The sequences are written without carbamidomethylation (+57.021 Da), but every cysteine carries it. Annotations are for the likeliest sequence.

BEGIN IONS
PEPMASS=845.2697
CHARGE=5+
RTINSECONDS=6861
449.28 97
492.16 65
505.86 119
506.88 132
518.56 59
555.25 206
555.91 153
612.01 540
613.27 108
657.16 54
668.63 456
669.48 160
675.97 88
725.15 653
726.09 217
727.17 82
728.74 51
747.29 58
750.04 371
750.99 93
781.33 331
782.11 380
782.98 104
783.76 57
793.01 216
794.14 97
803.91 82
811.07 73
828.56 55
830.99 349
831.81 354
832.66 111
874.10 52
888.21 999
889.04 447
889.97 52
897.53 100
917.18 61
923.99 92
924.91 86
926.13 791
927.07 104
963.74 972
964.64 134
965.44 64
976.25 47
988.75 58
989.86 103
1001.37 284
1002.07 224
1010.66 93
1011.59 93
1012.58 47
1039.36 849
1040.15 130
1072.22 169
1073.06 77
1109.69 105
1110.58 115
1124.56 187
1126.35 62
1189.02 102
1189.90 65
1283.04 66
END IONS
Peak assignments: b(9)^2 = 449.28 | b(10)^2 = 505.86 | b(11)^2 = 555.25 | b(12)^2 = 612.01 | b(13)^2 = 668.63 | b(14)^2 = 725.15 | y(6) = 747.29 | y(20)^3 = 750.04 | y(21)^3 = 793.01 | b(16)^2 = 830.99 | y(23)^3 = 888.21 | b(9) = 897.53 | b(17)^2 = 923.99 | b(18)^2 = 988.75 | b(10) = 1010.66 | y(18)^2 = 1039.36 | b(11) or y(29)^3 = 1109.69 | y(20)^2 = 1124.56 | y(21)^2 = 1189.02
Interpretation: AGHTCEAAVIVILILVWEGIPLSLADKLYSELTETLRK
P(correct): 90%
Mods: only the fixed ones
Precursor mass error: -0.0 ppm
Bond coverage: 12 of 37
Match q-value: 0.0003
Neutral mass: 4221.312 Da

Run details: Cleaved with trypsin. Fragment spectra were generated by CID and measured on LTQ Orbitrap Elite. The fragment scans are low resolution (about ±0.5 m/z).